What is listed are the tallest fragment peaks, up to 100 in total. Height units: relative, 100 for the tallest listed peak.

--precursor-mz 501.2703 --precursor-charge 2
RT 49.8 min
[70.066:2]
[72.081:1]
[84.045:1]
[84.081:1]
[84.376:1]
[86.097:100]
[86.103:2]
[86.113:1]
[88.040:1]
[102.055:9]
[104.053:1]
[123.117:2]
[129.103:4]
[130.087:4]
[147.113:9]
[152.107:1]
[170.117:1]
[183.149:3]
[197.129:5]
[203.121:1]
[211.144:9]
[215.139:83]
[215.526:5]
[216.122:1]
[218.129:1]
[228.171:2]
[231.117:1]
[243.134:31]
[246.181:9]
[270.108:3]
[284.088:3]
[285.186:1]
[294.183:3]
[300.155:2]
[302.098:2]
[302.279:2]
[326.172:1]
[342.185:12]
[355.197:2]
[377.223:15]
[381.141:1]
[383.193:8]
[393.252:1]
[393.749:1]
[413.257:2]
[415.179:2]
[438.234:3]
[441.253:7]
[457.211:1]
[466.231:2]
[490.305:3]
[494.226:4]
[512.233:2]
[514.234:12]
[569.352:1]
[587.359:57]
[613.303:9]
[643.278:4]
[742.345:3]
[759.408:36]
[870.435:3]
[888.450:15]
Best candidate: LEGDPLMVK
Estimated confidence: 0.99
Next best: nothing close
Modified residues: none | Precursor error: -0.3 ppm | Matched intensity: 87% | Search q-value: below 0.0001 | Protein match: Ribulose bisphosphate carboxylase large chain (rbcL, P24313) | Location: 338-346 | Order not fixed by the main ion series: none
Fragment matches: [(147.113, "y1"), (246.181, "y2"), (377.223, "y3"), (490.305, "y4"), (587.359, "y5"), (294.183, "y5(2+)"), (759.408, "y7"), (888.450, "y8"), (243.134, "b2"), (300.155, "b3"), (415.179, "b4"), (512.233, "b5"), (129.103, "y1-H2O"), (130.087, "y1-NH3"), (228.171, "y2-H2O"), (870.435, "y8-H2O"), (494.226, "b5-H2O"), (215.139, "a2"), (183.149, "int(PL-CO)"), (203.121, "int(MV-CO)"), (211.144, "int(PL)"), (231.117, "int(MV)"), (270.108, "int(GDP)"), (284.088, "int(EGD-H2O)"), (302.098, "int(EGD)"), (326.172, "int(DPL)"), (342.185, "int(PLM)"), (383.193, "int(GDPL)"), (441.253, "int(PLMV)"), (457.211, "int(DPLM)"), (70.066, "imm P"), (72.081, "imm V"), (84.045, "imm E-H2O"), (84.081, "imm K-NH3"), (86.097, "imm L/I"), (88.040, "imm D"), (102.055, "imm E"), (104.053, "imm M")]

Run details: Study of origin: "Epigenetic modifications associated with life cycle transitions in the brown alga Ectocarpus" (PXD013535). Sample species: Ectocarpus siliculosus. Experimental condition: strain: Ec32; material: histones from isolated nuclei; extract: acid-extracted histones, SDS-PAGE gel band, protease digest. The digestion used trypsin. Instrument and fragmentation method: Q Exactive HF-X, HCD.